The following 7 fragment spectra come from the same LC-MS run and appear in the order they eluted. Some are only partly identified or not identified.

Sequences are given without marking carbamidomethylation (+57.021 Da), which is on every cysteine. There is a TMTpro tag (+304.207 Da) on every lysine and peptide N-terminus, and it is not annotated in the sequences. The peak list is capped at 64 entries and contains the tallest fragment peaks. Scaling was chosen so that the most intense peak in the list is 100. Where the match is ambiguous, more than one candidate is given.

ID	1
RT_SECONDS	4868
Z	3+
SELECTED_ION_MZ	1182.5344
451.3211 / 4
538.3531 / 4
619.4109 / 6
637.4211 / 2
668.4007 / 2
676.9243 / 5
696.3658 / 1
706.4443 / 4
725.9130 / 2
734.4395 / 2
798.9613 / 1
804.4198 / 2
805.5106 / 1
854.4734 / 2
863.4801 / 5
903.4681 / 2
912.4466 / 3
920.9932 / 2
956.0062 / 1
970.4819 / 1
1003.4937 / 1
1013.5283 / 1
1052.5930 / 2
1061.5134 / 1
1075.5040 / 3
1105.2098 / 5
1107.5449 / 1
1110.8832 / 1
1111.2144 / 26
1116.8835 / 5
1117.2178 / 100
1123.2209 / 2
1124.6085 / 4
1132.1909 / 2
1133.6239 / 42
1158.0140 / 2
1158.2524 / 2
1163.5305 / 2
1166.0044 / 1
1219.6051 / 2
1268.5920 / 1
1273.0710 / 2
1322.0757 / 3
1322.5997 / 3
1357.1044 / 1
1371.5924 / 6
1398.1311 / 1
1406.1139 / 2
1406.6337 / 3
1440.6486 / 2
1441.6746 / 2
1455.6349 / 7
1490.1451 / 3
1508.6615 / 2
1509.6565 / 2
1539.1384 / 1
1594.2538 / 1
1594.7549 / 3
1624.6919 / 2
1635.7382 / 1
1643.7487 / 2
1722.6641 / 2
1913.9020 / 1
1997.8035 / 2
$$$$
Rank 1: YNNSEYSYN[Deamidated]S[Phospho]DEEDDKVS[Phospho]VSK (confidence 0.75); else YNNSEYSYNS[Phospho]DEEDDKVS[Phospho]VSK via the M+1 peak (confidence 0.10); else other (confidence 0.15)
Either deamidation, or the instrument picked a heavier isotope.
Fragment matches for the leading candidate: b19-H3PO4^2+ 1455.63, y3-H2O 619.41, b17^2+ 1371.59, y7-H3PO4^2+ 676.92, y10-H3PO4^2+ 863.48, y1 451.32, y2 538.35, y4-H3PO4 706.44, b6 1075.50, b17-H3PO4^2+ 1322.60, b5 912.45, y6^2+ 668.40, y7^2+ 725.91, b11 1722.66, b11-H3PO4 1624.69, b14-H3PO4 1997.80, y10-H2O^2+ 903.47, b16-H3PO4^2+ 1273.07, y4 804.42, y3 637.42, y11-H3PO4^2+ 920.99, b10-H3PO4 1509.66, y8-H3PO4^2+ 734.44, b20-H2O^2+ 1539.14, b3 696.37, y16-H3PO4^2+ 1268.59, y9-H3PO4^2+ 798.96, y5-H3PO4 805.51

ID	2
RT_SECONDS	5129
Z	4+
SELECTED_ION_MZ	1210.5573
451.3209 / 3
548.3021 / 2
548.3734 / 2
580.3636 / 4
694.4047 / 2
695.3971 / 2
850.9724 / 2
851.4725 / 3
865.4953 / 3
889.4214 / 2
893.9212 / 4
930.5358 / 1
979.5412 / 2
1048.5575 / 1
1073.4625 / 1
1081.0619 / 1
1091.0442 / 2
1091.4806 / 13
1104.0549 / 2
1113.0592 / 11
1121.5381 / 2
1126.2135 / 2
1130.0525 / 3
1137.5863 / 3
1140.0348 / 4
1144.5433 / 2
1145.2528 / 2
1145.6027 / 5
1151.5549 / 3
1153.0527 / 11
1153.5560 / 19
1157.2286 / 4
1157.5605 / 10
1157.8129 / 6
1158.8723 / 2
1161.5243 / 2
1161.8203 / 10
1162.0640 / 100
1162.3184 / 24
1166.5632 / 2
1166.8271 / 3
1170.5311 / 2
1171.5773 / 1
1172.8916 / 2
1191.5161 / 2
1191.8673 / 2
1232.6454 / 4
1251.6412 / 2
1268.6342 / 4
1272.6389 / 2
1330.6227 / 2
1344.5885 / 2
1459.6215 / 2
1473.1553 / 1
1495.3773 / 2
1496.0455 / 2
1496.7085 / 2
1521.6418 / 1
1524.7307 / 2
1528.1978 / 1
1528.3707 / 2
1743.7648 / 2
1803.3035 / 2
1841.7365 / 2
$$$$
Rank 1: QDVLYETDKPQTMDEAS[Phospho]YEET[Phospho]VDEDAHHVNEK via the M+1 peak (confidence 0.25); else QDVLYETDKPQT[Phospho]MDEAS[Phospho]YEETVDEDAHHVNEK via the M+1 peak (confidence 0.15); else QDVLYETDKPQTMDEAS[Phospho]Y[Phospho]EETVDEDAHHVNEK via the M+1 peak (confidence 0.15); else QDVLYETDKPQTMDEASY[Phospho]EET[Phospho]VDEDAHHVNEK via the M+1 peak (confidence 0.10); else other (confidence 0.35)
Same sequence; the site is what is uncertain.
Fragment matches for the leading candidate: y15-NH3^2+ 1091.48, y2 580.36, b8 1268.63, y1 451.32, b9^2+ iso1 851.47, y3 694.40, b2 548.30, b9^2+ 850.97, y5 930.54

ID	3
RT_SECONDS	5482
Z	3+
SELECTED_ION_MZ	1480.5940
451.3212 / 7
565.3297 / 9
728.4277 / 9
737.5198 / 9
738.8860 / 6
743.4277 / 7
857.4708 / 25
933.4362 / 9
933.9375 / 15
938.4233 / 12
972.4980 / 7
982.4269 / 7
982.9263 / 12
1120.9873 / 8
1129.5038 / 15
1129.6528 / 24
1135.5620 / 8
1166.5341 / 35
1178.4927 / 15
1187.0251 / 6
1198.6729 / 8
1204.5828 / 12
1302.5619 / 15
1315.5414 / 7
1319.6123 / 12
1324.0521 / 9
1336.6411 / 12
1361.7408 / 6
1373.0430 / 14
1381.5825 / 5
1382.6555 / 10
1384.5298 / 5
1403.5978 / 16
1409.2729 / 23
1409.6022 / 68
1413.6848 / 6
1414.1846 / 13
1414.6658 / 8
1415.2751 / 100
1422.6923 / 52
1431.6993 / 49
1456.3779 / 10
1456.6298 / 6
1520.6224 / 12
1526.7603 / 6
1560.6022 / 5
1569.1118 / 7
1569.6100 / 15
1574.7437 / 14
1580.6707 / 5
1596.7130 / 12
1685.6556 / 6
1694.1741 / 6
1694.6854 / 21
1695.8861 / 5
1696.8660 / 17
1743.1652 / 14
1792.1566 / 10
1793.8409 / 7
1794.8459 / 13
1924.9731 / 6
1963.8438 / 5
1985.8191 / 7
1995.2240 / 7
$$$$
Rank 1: KNYDS[Phospho]YDNCDNYDNCDNYDS[Phospho]YDNYEK via the M+1 peak (confidence 0.95)
Modified residues: phosphorylation on S5 and phosphorylation on S20 | Cleavages seen: 14 of 25 | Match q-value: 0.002 | Order not shown by the fragments: N2-D4, S5-D7, N8-D10, N11-Y12, N14-C15, N17-D19, Y24-E25
Fragment matches: y4 857.47, b4 1129.65, y10 1694.69, b10-H3PO4^2+ iso1 933.94, b13-H3PO4^2+ 1129.50, y7 1302.56, b19^2+ iso1 1569.61, b13^2+ 1178.49, b16^2+ 1373.04, b7 1574.74, y10-H3PO4 1596.71, y8-H3PO4 1319.61, b10^2+ iso1 982.93, y7-H3PO4 1204.58, b10-H3PO4^2+ 933.44, b16-H3PO4^2+ 1324.05, b1 737.52, b4^2+ 565.33, b12^2+ 1120.99, y6 1135.56, b5-H3PO4 1198.67, y13-H3PO4 1985.82, b10^2+ 982.43, y1 451.32, y3 743.43, y5 972.50, b15^2+ 1315.54, b19^2+ 1569.11, b7-H3PO4^2+ 738.89, b6-H3PO4 1361.74, b10 1963.84, b19-NH3^2+ 1560.60

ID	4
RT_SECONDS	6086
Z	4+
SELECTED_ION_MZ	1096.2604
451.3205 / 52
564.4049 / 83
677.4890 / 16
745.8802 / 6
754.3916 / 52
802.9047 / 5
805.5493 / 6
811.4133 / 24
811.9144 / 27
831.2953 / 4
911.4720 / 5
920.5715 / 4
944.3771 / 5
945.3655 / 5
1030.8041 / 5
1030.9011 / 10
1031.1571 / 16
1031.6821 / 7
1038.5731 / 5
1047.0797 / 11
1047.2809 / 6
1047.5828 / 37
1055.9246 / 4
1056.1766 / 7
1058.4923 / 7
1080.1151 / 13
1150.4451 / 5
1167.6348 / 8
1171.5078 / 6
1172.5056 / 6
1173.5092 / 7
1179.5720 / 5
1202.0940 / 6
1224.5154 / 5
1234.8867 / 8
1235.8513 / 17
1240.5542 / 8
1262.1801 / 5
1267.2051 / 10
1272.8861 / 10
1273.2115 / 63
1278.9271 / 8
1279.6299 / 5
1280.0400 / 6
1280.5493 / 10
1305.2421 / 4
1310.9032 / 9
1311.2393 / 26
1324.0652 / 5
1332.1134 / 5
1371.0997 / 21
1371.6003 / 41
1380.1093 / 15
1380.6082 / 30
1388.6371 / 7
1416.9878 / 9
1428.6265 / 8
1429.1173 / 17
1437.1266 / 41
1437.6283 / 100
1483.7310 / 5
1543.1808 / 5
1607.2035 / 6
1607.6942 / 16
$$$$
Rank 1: IFS[Phospho]EEENTEVESAENNHTNSLNPNESCDQIIK via the M+2 peak (confidence 0.40); else IFSEEENTEVES[Phospho]AENNHTNSLNPNESCDQIIK via the M+2 peak (confidence 0.15); else IFSEEENT[Phospho]EVESAENNHTNSLNPNESCDQIIK via the M+2 peak (confidence 0.15); else other (confidence 0.30)
Same sequence; the site is what is uncertain.
Fragment matches for the leading candidate: b22^2+ iso1 1437.63, y2 564.40, y10^2+ 754.39, y1 451.32, b21-NH3^2+ 1371.60, b22^2+ 1437.13, b21^2+ iso1 1380.61, y11^2+ iso1 811.91, y11^2+ 811.41, b21-H2O^2+ 1371.10, b22-NH3^2+ iso1 1429.12, y3 677.49, b25^2+ iso1 1607.69, b21^2+ 1380.11, b19^2+ iso1 1280.55, b22-NH3^2+ 1428.63, y7 1167.63, y4 805.55, b17^2+ 1172.51, b19^2+ 1280.04, b25^2+ 1607.20, y10-NH3^2+ 745.88, y11-NH3^2+ 802.90, y13^2+ 911.47, y5 920.57

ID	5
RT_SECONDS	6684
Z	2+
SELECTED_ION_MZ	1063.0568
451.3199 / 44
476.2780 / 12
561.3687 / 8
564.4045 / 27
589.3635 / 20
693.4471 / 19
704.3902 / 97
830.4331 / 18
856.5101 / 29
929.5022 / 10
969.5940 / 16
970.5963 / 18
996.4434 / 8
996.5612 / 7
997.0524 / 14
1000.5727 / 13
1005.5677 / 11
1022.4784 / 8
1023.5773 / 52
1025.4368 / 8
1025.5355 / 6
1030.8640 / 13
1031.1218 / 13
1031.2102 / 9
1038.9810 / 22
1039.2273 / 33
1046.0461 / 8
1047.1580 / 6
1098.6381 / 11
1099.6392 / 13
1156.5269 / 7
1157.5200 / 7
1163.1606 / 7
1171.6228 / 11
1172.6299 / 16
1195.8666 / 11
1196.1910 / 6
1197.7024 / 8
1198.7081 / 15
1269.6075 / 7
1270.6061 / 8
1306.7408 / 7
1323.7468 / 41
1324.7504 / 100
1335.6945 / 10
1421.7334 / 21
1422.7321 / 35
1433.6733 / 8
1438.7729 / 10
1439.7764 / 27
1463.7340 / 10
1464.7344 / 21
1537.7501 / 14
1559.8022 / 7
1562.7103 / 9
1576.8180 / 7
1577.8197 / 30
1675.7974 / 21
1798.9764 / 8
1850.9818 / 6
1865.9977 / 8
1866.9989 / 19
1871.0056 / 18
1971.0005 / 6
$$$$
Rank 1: GNLN[Deamidated]GS[Phospho]VEIYELK (confidence 0.90)
Modified residues: deamidation on N4 and phosphorylation on S6 | Cleavages seen: 10 of 12 | Order not shown by the fragments: G1-N2, G5-S6
Fragment matches: b4 704.39, y1 451.32, y9-H3PO4 1323.75, y9 iso1 1422.73, y4 856.51, y2 564.40, y9 1421.73, b3 589.36, y3 693.45, b6-H3PO4 830.43, y5 iso1 970.60, b9-H3PO4 iso1 1172.63, y5 969.59, y6 iso1 1099.64, b2 476.28, b9-H3PO4 1171.62, y6 1098.64, b11-H3PO4 1463.73, b7-H3PO4 929.50, y10-H3PO4 1438.77, b9 iso1 1270.61, a3 561.37, y7 1197.70, b8 iso1 1157.52, b12-H3PO4 1576.82, b9 1269.61, b8 1156.53

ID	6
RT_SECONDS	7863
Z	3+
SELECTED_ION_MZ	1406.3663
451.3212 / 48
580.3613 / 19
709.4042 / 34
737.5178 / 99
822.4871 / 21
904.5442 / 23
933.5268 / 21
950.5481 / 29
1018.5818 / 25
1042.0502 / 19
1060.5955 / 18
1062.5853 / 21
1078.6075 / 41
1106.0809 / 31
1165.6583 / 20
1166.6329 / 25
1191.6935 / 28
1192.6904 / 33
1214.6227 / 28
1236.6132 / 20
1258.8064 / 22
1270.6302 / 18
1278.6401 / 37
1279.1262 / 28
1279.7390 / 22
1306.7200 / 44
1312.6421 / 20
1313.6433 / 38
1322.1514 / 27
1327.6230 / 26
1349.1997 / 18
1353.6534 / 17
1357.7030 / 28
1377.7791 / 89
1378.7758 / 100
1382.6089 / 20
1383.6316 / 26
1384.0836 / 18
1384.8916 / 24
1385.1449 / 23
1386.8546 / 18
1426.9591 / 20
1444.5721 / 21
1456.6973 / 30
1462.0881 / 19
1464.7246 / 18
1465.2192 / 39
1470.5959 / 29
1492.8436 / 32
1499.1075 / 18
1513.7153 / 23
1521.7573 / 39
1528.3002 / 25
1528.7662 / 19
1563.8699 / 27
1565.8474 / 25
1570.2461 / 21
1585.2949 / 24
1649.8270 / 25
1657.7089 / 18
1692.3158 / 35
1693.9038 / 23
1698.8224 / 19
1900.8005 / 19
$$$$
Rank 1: KPLS[Phospho]IEESFEN[Deamidated]SEESEESVADIQQLEEK (confidence 0.85); else other (confidence 0.15)
Modified residues: phosphorylation on S4 and deamidation on N11 | Cleavages seen: 10 of 27 | Order not shown by the fragments: P2-E17, S18-A20
Fragment matches: b1 737.52, y1 451.32, y8 1306.72, y6 1078.61, b21-H3PO4^2+ iso1 1465.22, b17-H3PO4^2+ 1278.64, y3 709.40, y7 iso1 1192.69, b14-H3PO4^2+ 1106.08, y5 950.55, y7 1191.69, y11 1563.87, b18-H3PO4^2+ 1322.15, b17^2+ 1327.62, b23-H3PO4^2+ 1585.29, b21^2+ 1513.72, b6-H3PO4 1258.81, y5-NH3 933.53, y4 822.49, b22^2+ 1570.25, y2 580.36, b21-H3PO4^2+ 1464.72, y6-H2O 1060.60

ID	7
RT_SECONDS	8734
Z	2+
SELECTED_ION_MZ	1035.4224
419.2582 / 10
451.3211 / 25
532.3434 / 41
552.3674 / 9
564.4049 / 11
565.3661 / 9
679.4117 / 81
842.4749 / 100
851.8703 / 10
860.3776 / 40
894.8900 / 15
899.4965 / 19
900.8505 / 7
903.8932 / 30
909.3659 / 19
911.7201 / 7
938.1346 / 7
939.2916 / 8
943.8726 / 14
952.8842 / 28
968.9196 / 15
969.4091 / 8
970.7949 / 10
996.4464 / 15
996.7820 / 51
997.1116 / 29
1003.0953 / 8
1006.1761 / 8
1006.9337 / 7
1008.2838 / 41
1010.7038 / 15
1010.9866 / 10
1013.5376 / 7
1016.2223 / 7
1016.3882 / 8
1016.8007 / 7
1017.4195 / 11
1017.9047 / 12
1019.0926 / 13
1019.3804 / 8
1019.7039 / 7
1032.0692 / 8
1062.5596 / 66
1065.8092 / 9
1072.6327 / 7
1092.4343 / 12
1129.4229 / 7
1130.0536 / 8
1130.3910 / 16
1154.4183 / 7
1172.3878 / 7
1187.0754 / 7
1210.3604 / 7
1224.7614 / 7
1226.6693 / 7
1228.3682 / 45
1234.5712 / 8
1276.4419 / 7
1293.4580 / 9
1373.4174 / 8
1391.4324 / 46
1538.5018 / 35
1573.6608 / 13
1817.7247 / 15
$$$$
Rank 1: NIFYGYS[Phospho]DNDDESF (confidence 0.99)
Modified residues: phosphorylation on S7 | Cleavages seen: 8 of 13 | Order not shown by the fragments: S7-D10, D11-E12, S13-F14
Fragment matches: b4 842.47, b3 679.41, b6 1062.56, y11 1391.43, y10 1228.37, y8 1008.28, b2 532.34, y12 1538.50, b5 899.50, y10-H3PO4 1130.39, b12 1817.72, b10 1573.66, b1 419.26, y11-H3PO4 1293.46, y11-H2O 1373.42, y10-H2O 1210.36

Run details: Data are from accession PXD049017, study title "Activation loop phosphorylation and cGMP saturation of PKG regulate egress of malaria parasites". In terms of species, the sample is from Plasmodium falciparum 3D7. Sample conditions: strain: 3D7; material: schizonts; treatment: compound 2 for 2 h then washout for 15 min; extract: phosphopeptides (SMOAC TiO2 and Fe-NTA), high pH reversed-phase fraction; tmt mix: PKG-GFP control, pkg T695A and pkg T695E lines (rapamycin treated), 3 biological x 2 technical replicates; fraction: 4. The sample was digested using trypsin. Precursors were fragmented using CID; instrument: Orbitrap Eclipse.